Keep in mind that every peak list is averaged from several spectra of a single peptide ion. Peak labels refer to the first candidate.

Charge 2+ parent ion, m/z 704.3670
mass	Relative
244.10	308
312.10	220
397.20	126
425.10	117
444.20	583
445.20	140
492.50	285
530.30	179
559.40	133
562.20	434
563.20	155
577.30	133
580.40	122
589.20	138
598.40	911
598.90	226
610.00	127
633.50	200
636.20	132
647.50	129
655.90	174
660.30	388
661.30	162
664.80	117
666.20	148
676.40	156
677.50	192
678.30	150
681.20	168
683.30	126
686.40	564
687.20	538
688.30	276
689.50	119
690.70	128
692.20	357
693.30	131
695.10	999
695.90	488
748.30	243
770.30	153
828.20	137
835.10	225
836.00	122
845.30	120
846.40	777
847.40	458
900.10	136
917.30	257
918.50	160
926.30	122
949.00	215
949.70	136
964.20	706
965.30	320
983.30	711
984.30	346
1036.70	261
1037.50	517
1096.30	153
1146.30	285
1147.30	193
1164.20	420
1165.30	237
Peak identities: 244.10 = y2+ +PK; 444.20 = y4+ +SL; 660.30 = y6+ +TD; 846.40 = y7+ +W; 983.30 = y8+ +H; 598.40 = y10++ +VL; 655.90 = y11++ +D; 312.10 = b3+ +PDV; 425.10 = b4+ +L; 562.20 = b5+ +H; 748.30 = b6+ +W; 397.20 = a4+; 695.10 = precursor-H2O++; 445.20 = y4+ iso1; 563.20 = b5+ iso1; 661.30 = y6+ iso1; 847.40 = y7+ iso1; 984.30 = y8+ iso1
Ranking:
1. PDVLHWTDSLPK | 99%
Monoisotopic mass: 1406.7194 Da

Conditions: Species: Escherichia coli. Fragmentation technique: CID. Fragments were measured at unit resolution, so match them within 0.5 m/z.